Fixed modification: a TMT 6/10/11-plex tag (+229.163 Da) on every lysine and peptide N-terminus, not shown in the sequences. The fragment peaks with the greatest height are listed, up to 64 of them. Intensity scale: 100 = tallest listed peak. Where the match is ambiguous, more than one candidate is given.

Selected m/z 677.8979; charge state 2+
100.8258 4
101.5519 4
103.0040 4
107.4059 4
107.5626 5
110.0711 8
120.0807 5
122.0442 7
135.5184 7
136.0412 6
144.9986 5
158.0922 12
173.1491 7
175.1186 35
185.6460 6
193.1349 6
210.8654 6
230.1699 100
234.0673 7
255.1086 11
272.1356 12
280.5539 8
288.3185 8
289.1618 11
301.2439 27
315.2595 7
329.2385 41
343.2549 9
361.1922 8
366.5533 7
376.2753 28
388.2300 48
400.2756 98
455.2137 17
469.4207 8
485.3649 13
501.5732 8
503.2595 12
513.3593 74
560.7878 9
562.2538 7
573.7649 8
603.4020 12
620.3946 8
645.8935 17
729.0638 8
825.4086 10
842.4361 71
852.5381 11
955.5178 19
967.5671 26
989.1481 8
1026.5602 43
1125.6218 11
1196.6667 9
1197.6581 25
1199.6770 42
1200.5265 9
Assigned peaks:
175.1186: y1
289.1618: y2
388.2300: y3
503.2595: y4
842.4361: y7
955.5178: y8
1026.5602: y9
329.2385: b1
400.2756: b2
513.3593: b3
852.5381: b6
967.5671: b7
158.0922: y1-NH3
272.1356: y2-NH3
825.4086: y7-NH3
301.2439: a1
485.3649: a3
455.2137: int(PIED)
230.1699: whole tag
Likeliest peptide: VAIPIEDVNR, probability 0.99
Modified residues: only the fixed ones
Chemical formula: C57[13C]4H104N15[15N]O18
Mass error: -0.5 ppm
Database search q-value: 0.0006
Order not shown by the fragments: P4-E6

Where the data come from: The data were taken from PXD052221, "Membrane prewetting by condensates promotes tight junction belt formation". Sample source (organism): Canis lupus familiaris. The sample: strain: MDCK-II. Proteins were proteolysed with trypsin. Acquisition instrument: Orbitrap Fusion Lumos.